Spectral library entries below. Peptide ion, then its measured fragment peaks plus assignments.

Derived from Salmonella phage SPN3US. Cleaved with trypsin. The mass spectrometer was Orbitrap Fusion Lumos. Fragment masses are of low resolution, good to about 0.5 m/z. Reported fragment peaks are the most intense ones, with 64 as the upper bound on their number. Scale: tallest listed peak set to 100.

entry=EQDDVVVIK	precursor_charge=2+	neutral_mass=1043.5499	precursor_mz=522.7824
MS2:
102.1[14] <a1>
110.1[24]
129.1[100] <y1-18>
130.1[37]
136.2[10]
143.1[15]
147.1[96] <y1>
166.0[18]
167.1[19]
175.1[26]
185.2[17]
195.0[18]
199.1[14]
212.2[29]
213.2[11]
223.1[29]
234.2[15]
240.1[84] <b2-18>
241.1[9]
242.2[11] <y2-18>
248.2[11]
251.2[34]
252.1[13]
258.1[9] <b2>
260.2[74] <y2>
314.2[14]
330.1[29]
338.1[14]
355.1[21] <b3-18>
359.2[71] <y3>
365.2[20]
413.2[17]
424.2[13]
429.1[57]
437.7[53]
441.1[11]
449.3[14]
452.2[11]
453.1[17]
457.4[8]
458.3[62] <y4>
466.1[60]
470.1[51] <b4-18>
494.3[13]
500.5[13]
505.1[26]
506.1[14]
513.9[25] <parent-18(2+)>
528.2[28]
541.2[18]
552.1[12]
557.3[30] <y5>
569.1[27] <b5-18>
593.3[9]
668.2[9] <b6-18>
672.3[29] <y6>
680.3[25]
684.3[10]
753.2[9]
760.3[9]
787.3[71] <y7>
793.3[13]
794.3[38]
898.4[13] <b8>
//
Match confidence: 99%

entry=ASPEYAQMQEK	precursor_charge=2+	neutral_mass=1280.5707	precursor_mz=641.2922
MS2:
129.2[18]
130.2[10]
131.1[12]
147.1[17] <y1>
159.0[14] <b2>
175.1[20]
199.1[57]
200.1[8]
211.2[11]
213.2[8]
227.2[72]
230.1[10]
240.2[9]
254.2[11]
258.1[24] <y2-18>
272.2[13]
276.2[11] <y2>
301.2[12]
312.1[16]
313.2[15]
325.2[9]
326.1[9]
330.1[11]
363.1[13]
367.2[22]
369.2[9]
382.2[15]
384.2[10]
386.1[20] <y3-18>
387.2[9]
390.2[18]
396.2[8]
404.1[10] <y3>
412.2[17]
443.2[9]
461.1[8]
467.3[15]
485.3[16]
495.2[11]
513.2[15]
524.2[10]
528.3[8]
535.2[24] <y4>
553.4[14]
562.2[92] <y9(2+)>
577.3[14]
581.2[9]
589.2[11]
591.5[9]
592.3[11]
597.4[8]
605.3[76]
606.3[10]
613.3[8]
623.3[86]
624.3[32]
632.3[19] <parent-18(2+)>
646.2[9]
663.2[19] <y5>
734.3[48] <y6>
897.3[100] <y7>
898.4[11] <y7 iso1>
1026.3[39] <y8>
1123.3[15] <y9>
//
Match confidence: 99%

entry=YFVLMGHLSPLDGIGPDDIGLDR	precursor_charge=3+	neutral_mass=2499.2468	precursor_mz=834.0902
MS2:
110.1[19] <imm(H)>
120.1[47] <imm(F)>
129.2[20]
136.1[86] <imm(Y)>
147.2[15]
171.2[14]
175.1[32] <y1>
183.1[20]
185.1[19]
187.1[14]
201.1[19]
211.1[15]
213.2[20]
226.2[15]
228.2[14]
247.1[23]
275.2[20]
283.1[37] <a2>
299.1[35]
300.3[14]
311.2[36] <b2>
326.2[18]
327.2[18]
328.2[15]
377.8[25]
383.2[18]
385.2[21] <y3-18>
389.1[93]
410.3[16] <b3>
413.3[24]
425.2[14]
441.2[17]
443.2[18] <y4-17>
450.6[29]
460.2[54] <y4>
470.1[14]
479.2[15] <y9(2+)>
482.2[23]
496.2[15]
504.4[22]
506.3[14]
513.3[22]
573.3[44] <y5>
590.3[66]
596.4[17]
639.4[15]
666.3[22]
688.4[30] <y6>
720.4[17]
803.4[23] <y7>
825.5[17]
848.3[14] <b7>
850.4[15]
900.4[57] <y8>
930.3[14]
957.4[100] <y9>
958.3[20] <y9 iso1>
961.4[15] <b8>
1007.5[26]
1025.3[15]
1048.5[27] <b9>
1127.5[16] <y11 or b10-18>
1179.4[87]
1180.4[22]
//
Match confidence: 99%

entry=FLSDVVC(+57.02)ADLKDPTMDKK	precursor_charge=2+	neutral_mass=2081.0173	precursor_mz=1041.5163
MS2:
120.1[22]
129.2[24]
147.1[12] <y1>
175.2[9]
226.2[6]
233.2[50] <a2>
240.1[7]
242.2[7]
244.1[12] <b2-17>
257.2[8] <y2-18>
261.1[33] <b2>
274.2[7]
275.2[29] <y2>
302.2[19]
312.3[7]
314.2[8]
315.3[10]
316.2[8]
332.2[6]
347.1[11]
348.1[11] <b3>
353.3[7]
390.2[9] <y3>
401.2[11]
415.2[13]
427.2[6]
445.2[20] <b4-18>
446.2[8] <b4-18 iso1>
449.1[14]
460.3[8]
463.1[36] <b4>
480.2[6]
481.2[6]
516.2[8]
517.4[11]
521.2[9] <y4>
534.2[21] <a5>
544.3[10] <b5-18>
562.2[27] <b5>
573.2[16]
588.3[6]
609.3[7]
633.4[7] <a6>
643.3[7] <b6-18>
661.3[7] <b6>
688.2[9]
701.4[11] <y6-18>
703.3[12]
711.3[10] <y12(2+)>
719.3[100] <y6>
720.3[10] <y6 iso1>
802.3[8]
834.4[19] <y7>
911.2[8]
926.5[12]
962.5[12] <y8>
1007.4[6] <b9>
1023.4[17]
1032.4[8] <parent-18(2+)>
1075.5[14] <y9>
1103.5[6] <b10-17>
1190.5[9] <y10>
1261.5[6] <y11>
1363.5[8] <b12>
//
Match confidence: 99%